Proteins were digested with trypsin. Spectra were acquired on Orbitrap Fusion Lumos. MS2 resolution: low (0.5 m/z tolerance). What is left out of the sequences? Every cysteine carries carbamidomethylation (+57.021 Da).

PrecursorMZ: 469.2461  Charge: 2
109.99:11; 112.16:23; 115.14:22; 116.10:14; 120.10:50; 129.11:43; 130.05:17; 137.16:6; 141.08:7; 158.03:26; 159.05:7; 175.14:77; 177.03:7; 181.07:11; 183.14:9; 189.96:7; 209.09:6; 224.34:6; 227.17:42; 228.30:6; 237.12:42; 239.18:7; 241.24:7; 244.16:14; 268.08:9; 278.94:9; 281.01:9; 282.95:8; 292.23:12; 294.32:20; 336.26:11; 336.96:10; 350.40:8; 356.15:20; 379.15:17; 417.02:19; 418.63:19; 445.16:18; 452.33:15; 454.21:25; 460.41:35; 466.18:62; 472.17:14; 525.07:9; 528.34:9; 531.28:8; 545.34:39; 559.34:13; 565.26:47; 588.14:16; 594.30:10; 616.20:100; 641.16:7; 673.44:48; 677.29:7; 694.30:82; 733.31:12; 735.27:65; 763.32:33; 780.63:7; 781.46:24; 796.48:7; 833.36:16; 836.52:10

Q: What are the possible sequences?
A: SREVSGFR [near certain]

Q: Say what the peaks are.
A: 175.14 (y1) | 379.15 (y3) | 466.18 (y4) | 565.26 (y5) | 694.30 (y6) | 244.16 (b2) | 472.17 (b4) | 559.34 (b5) | 616.20 (b6) | 763.32 (b7) | 158.03 (y1-NH3) | 677.29 (y6-NH3) | 833.36 (y7-NH3) | 356.15 (b3-NH3) | 454.21 (b4-H2O) | 531.28 (a5) | 460.41 (precursor-H2O²⁺) | 120.10 (Imm-F)

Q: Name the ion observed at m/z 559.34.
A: The signal at m/z 559.34 is annotated b5: the first 5 residues (SREVS), charge 1+.

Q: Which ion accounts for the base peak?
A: The peak at m/z 616.20 is b6: the first 6 residues (SREVSG), charge 1+.

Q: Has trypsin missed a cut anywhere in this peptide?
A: The enzyme failed to cut after R2, giving a count of 1.